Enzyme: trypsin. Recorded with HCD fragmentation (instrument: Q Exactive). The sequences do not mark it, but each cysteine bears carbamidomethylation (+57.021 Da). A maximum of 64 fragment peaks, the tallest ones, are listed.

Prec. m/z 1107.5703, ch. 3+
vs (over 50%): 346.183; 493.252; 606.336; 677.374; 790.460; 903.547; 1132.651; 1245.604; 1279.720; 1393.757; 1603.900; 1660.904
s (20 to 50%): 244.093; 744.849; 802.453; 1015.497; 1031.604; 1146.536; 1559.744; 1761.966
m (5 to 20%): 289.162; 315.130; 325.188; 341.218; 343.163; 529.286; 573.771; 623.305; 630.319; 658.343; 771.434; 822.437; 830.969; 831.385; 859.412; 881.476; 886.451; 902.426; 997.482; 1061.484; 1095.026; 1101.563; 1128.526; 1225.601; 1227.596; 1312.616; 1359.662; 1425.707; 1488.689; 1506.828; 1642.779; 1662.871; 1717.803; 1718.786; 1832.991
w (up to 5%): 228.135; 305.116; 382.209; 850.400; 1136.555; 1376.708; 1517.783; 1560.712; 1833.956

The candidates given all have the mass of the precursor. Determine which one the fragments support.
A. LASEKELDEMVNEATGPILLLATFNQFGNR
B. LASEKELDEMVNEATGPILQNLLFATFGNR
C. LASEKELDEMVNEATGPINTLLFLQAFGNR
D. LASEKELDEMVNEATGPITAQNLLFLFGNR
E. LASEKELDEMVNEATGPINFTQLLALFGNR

E
The b and y ions that match come to 26 for A, 26 for B, 27 for C, 27 for D and 34 for E.

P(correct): 99%
Annotated peaks: 289.162 (y2), 346.183 (y3), 493.252 (y4), 606.336 (y5), 677.374 (y6), 790.460 (y7), 903.547 (y8), 1031.604 (y9), 1132.651 (y10), 1279.720 (y11), 1393.757 (y12), 1506.828 (y13), 1603.900 (y14), 802.453 (y14^2), 1660.904 (y15), 830.969 (y15^2), 1761.966 (y16), 881.476 (y16^2), 1832.991 (y17), 658.343 (b6), 771.434 (b7), 886.451 (b8), 1015.497 (b9), 1146.536 (b10), 573.771 (b10^2), 1245.604 (b11), 623.305 (b11^2), 1359.662 (b12), 1488.689 (b13), 744.849 (b13^2), 1559.744 (b14), 1717.803 (b16), 859.412 (b16^2), 1095.026 (b20^2), 997.482 (b9-H2O), 1128.526 (b10-H2O), 1227.596 (b11-H2O), 1642.779 (b15-H2O), 850.400 (b16-H2O^2), 1136.555 (b21-H2O^2), 1101.563 (prec-H2O^3), 228.135 (int. IN), 244.093 (int. NE), 315.130 (int. NEA), 325.188 (int. PIN), 343.163 (int. VNE), 382.209 (int. GPIN)